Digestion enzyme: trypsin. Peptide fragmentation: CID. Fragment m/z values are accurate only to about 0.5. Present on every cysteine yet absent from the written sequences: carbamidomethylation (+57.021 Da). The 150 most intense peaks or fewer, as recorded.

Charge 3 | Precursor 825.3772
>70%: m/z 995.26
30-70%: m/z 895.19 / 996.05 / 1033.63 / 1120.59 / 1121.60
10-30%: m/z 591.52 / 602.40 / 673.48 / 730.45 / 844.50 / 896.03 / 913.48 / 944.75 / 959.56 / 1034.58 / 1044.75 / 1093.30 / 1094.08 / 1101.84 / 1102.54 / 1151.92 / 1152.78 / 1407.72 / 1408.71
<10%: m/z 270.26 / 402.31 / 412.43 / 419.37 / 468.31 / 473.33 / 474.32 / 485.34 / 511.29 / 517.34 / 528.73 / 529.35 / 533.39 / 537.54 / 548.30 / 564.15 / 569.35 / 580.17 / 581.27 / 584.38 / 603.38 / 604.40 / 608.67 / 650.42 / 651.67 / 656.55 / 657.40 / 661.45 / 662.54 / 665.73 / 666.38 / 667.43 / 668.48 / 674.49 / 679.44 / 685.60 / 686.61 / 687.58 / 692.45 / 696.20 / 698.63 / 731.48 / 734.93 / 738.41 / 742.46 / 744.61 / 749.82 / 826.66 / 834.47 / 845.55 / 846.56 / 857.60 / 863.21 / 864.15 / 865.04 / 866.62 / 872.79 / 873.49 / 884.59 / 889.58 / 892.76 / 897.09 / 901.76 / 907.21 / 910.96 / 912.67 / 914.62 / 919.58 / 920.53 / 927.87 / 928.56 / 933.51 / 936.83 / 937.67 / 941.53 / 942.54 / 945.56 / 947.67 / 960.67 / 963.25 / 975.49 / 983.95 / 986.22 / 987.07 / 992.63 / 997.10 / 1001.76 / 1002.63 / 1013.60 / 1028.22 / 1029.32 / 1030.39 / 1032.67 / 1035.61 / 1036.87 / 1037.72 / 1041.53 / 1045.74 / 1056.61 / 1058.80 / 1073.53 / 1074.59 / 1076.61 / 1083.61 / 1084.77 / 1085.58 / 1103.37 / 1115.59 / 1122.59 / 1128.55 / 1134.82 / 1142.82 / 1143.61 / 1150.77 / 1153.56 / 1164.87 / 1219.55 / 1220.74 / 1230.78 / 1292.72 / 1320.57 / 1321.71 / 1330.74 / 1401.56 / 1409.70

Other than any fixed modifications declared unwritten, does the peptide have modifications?
Yes. Modification list: oxidation on M6.

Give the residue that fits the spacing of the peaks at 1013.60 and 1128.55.
Subtraction gives 114.95, which matches the residue mass of aspartate (D) (115.03).

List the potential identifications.
TAVSLM[Oxidation]AHWDSDANDNGAEANLR
How sure: very high

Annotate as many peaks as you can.
402.31 y3, 473.33 y4, 474.32 y4 isotope, 584.38 y5-H2O, 602.40 y5, 603.38 y5 isotope, 673.48 y6, 674.49 y6 isotope, 730.45 y7, 844.50 y8, 845.55 y8 isotope, 901.76 b17++, 936.83 b18++, 941.53 y9-H2O, 959.56 y9, 960.67 y9 isotope, 1001.76 b19++ or y18++, 1013.60 b9, 1073.53 y10, 1074.59 y10 isotope, 1094.08 b21++, 1101.84 y20++, 1128.55 b10, 1151.92 y21++

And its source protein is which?
Citrate synthase (B9G79_15575, A0A1Z3NBN3, Bdellovibrio bacteriovorus), residues 103 to 125.